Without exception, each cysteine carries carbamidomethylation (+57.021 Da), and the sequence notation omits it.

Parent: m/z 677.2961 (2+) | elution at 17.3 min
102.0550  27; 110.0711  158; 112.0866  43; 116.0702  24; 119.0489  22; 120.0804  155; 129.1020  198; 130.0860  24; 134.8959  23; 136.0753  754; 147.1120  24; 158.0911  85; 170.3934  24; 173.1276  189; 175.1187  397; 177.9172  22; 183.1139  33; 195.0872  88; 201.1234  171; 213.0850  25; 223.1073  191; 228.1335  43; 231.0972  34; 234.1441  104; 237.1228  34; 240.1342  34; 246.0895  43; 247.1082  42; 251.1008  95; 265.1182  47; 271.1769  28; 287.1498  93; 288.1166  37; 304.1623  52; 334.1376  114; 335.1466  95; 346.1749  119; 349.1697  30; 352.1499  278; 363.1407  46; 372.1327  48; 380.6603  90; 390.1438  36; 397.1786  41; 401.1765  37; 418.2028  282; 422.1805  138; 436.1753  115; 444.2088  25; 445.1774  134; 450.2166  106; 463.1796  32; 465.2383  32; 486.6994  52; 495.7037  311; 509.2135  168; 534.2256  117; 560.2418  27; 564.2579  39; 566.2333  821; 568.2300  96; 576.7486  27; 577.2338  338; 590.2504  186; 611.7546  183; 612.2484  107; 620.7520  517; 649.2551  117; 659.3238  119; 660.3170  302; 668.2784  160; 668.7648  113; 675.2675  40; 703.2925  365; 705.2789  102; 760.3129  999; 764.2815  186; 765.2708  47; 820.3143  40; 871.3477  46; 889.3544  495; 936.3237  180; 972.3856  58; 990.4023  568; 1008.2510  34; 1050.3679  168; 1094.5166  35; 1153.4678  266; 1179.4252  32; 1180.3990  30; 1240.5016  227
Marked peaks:
- 175.1187: y(1)
- 335.1466: y(2)
- 422.1805: y(3)
- 509.2135: y(4)
- 566.2333: y(5)
- 703.2925: y(6)
- 352.1499: y(6)++
- 760.3129: y(7)
- 380.6603: y(7)++
- 889.3544: y(8)
- 445.1774: y(8)++
- 990.4023: y(9)
- 495.7037: y(9)++
- 1153.4678: y(10)
- 577.2338: y(10)++
- 1240.5016: y(11)
- 620.7520: y(11)++
- 201.1234: b(2)
- 465.2383: b(4)
- 158.0911: y(1)-NH3
- 871.3477: y(8)-H2O
- 436.1753: y(8)-H2O++
- 972.3856: y(9)-H2O
- 486.6994: y(9)-H2O++
- 568.2300: y(10)-H2O++
- 183.1139: b(2)-H2O
- 346.1749: b(3)-H2O
- 173.1276: a(2)
- 195.0872: internal GH
- 213.0850: internal TE-H2O
- 223.1073: internal SY-CO
- 231.0972: internal TE
- 237.1228: internal YT-CO
- 247.1082: internal YT-H2O
- 251.1008: internal SY
- 265.1182: internal YT
- 288.1166: internal TEG
- 102.0550: immonium E
- 110.0711: immonium H
- 112.0866: immonium R-NH3
- 136.0753: immonium Y
Proposed sequence: ISYTEGHGSSCR
Probability: 99%
Other possibilities: none close
PTMs: only the fixed ones; Formula: C54H84N18O21S; Calculated monoisotopic mass: 1352.5779 Da; Precursor error: -0.2 ppm; Explained intensity: 68%; Bond coverage: 11 of 11; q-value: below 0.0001; Order not shown by the fragments: none

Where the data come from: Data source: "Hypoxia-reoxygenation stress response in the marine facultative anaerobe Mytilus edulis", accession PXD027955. The sample was taken from Mytilus edulis. Sample conditions: material: digestive gland mitochondria; extract: phosphoprotein enrichment; treatment: hypoxia-reoxygenation (10 min anoxia, 15 min reoxygenation). Protease used: trypsin. Measured on Q Exactive.